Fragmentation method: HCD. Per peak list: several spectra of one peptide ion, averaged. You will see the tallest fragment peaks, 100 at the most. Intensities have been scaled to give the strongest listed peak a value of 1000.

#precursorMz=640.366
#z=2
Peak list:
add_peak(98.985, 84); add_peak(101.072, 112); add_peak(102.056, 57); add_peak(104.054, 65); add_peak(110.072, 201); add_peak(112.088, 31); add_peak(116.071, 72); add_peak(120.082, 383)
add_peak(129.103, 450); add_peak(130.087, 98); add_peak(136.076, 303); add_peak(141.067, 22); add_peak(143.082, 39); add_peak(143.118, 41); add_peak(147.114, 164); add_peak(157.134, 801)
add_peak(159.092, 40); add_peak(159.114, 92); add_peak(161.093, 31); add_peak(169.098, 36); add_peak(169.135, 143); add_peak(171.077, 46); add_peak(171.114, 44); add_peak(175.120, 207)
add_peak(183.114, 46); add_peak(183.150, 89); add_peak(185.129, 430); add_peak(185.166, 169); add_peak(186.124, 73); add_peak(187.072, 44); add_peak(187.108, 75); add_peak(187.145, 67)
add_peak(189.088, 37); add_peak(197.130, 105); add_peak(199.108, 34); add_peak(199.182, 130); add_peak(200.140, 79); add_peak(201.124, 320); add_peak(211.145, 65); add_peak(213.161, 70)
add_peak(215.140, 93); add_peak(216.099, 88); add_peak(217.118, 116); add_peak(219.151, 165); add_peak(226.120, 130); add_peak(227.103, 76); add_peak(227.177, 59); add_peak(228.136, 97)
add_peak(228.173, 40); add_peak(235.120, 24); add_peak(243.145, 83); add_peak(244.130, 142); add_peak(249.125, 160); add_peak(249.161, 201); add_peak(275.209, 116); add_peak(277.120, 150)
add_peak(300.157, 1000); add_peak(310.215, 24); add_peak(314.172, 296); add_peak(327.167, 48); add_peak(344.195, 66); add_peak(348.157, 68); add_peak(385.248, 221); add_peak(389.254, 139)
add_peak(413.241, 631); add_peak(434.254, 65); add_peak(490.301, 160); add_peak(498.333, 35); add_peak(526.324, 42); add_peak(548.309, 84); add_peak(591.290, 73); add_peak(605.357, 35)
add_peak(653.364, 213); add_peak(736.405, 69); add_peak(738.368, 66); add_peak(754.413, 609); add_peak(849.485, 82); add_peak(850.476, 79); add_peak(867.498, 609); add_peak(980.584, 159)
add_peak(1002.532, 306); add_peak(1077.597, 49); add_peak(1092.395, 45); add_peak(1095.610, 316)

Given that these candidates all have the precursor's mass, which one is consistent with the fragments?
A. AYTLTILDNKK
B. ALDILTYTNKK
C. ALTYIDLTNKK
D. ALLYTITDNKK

Choose B, ALDILTYTNKK.

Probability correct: 99%
Matched peaks: 147.114 [y(1)] | 275.209 [y(2)] | 389.254 [y(3)] | 490.301 [y(4)] | 653.364 [y(5)] | 754.413 [y(6)] | 867.498 [y(7)] | 434.254 [y(7)++] | 980.584 [y(8)] | 1095.610 [y(9)] | 548.309 [y(9)++] | 185.129 [b(2)] | 300.157 [b(3)] | 413.241 [b(4)] | 526.324 [b(5)] | 129.103 [y(1)-H2O] | 130.087 [y(1)-NH3] | 736.405 [y(6)-H2O] | 849.485 [y(7)-H2O] | 850.476 [y(7)-NH3] | 1077.597 [y(9)-H2O] | 157.134 [a(2)] | 385.248 [a(4)] | 498.333 [a(5)] | 187.145 [int. LT-CO] | 197.130 [int. LT-H2O] | 199.182 [int. IL-CO] | 215.140 [int. LT] | 216.099 [int. TN] | 227.177 [int. IL] | 243.145 [int. NK] | 344.195 [int. TNK] | 136.076 [Imm-Y]